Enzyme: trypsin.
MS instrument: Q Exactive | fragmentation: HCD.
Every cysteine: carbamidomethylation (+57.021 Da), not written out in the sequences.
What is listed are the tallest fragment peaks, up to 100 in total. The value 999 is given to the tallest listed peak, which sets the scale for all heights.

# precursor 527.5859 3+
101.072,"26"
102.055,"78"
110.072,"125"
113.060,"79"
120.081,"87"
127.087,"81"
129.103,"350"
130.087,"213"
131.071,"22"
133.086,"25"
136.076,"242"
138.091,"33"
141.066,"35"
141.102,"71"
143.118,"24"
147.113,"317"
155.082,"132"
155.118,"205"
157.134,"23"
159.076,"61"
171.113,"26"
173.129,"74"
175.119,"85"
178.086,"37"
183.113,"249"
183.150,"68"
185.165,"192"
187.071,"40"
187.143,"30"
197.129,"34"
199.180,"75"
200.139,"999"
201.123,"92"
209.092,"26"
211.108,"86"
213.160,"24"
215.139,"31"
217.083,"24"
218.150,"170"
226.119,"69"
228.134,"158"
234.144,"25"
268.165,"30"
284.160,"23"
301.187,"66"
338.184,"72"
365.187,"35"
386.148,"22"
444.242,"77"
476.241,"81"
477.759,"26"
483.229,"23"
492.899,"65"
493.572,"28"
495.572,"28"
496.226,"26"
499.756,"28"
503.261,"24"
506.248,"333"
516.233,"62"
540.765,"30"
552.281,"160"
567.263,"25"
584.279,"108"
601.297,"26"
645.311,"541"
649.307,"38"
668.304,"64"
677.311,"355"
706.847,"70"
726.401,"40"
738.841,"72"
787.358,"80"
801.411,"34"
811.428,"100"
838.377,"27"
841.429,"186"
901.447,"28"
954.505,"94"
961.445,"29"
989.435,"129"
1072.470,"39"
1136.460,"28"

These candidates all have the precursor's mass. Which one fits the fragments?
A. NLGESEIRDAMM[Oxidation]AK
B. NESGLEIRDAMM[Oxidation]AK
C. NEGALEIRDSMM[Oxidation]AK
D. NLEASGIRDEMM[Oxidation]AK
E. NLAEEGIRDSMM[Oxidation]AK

A - NLGESEIRDAMM[Oxidation]AK. Matched b and y ions by option: 10 for A, 8 for B, 5 for C, 6 for D and 7 for E.

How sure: probable
Alternative assignments: NLGESEIRDAM[Oxidation]MAK - unlikely
Fragment assignments (top candidate): Imm-E (102.055), y1-H2O (129.103), y1-NH3 (130.087), y1 (147.113), a2 (200.139), y2-NH3 (201.123), b2-NH3 (211.108), y2 (218.150), b2 (228.134), y3-CH4SO (301.187), y3 (365.187), y8-CH4SO^2+ (444.242), y8^2+ (476.241), y4 (496.226), y9^2+ (540.765), y10-CH4SO^2+ (552.281), y5 (567.263), y10^2+ (584.279), y12-CH4SO^2+ (645.311), y12-H2O^2+ (668.304), y12^2+ (677.311)